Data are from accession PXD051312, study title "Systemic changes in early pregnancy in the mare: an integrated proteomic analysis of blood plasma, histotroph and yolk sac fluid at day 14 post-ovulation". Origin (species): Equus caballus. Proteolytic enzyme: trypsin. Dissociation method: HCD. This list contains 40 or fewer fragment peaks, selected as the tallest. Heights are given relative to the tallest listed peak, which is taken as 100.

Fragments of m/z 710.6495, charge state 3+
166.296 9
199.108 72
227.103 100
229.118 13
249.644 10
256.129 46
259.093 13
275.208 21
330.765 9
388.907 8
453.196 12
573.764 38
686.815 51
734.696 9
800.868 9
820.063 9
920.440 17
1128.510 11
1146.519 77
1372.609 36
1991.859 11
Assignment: SSVEEPEPEPEATEGDGDKK
Probability correct: 0.60
Not ruled out: anything else - 0.40
Peak identities:
166.296 9 unknown
199.108 72 EP-CO internal
227.103 100 EP internal
229.118 13 VE internal
249.644 10 unknown
256.129 46 b3-H2O
259.093 13 EE internal
275.208 21 y2
330.765 9 unknown
388.907 8 unknown
453.196 12 EPEP internal
573.764 38 y11²⁺
686.815 51 y13²⁺
734.696 9 unknown
800.868 9 unknown
820.063 9 unknown
920.440 17 y9
1128.510 11 y11-H2O
1146.519 77 y11
1372.609 36 y13
1991.859 11 unknown